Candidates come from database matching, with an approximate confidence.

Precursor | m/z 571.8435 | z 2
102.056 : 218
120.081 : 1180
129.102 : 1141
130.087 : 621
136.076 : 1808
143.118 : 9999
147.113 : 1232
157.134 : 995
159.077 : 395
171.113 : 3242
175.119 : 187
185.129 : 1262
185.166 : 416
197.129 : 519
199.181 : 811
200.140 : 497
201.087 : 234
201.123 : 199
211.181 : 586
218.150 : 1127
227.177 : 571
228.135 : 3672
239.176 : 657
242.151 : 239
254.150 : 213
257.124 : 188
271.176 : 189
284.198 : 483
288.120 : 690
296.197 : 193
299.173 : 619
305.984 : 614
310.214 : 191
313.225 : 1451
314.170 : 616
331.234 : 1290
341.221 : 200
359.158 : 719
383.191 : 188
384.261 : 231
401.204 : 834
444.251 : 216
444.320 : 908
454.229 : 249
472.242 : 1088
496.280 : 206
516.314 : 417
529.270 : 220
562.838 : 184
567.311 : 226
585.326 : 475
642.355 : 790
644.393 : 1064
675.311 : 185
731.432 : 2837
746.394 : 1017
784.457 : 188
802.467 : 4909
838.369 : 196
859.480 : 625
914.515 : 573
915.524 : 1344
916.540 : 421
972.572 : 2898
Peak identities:
147.113	y1
218.150	y2
331.234	y3
444.320	y4
644.393	y6
731.432	y7
802.467	y8
972.572	y10
171.113	b2
228.135	b3
341.221	b4
129.102	y1-H2O
130.087	y1-NH3
201.123	y2-NH3
313.225	y3-H2O
784.457	y8-H2O
143.118	a2
200.140	a3
562.838	p-H2O^2+
157.134	internal-LA-CO
159.077	internal-AS
185.129	internal-LA
199.181	internal-IL-CO
201.087	internal-AE
227.177	internal-IL
242.151	internal-GLA
284.198	internal-IGL
288.120	internal-SAE
314.170	internal-AEI
359.158	internal-ASAE
401.204	internal-SAEI
102.056	imm E
Proposed peptides:
1. GIGLASAEILAK - confident
Elemental formula: C51H91N13O16; Intensity explained: 74%; Bond coverage: 9 of 11; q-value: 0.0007

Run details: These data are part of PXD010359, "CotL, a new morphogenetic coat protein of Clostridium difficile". The sample was sourced from Clostridioides difficile 630. Recorded for this sample: strain: 630; material: spores; extract: total spore proteins, urea 8 M. Proteolysis was carried out with trypsin. Run on Q Exactive HF, fragmented with HCD.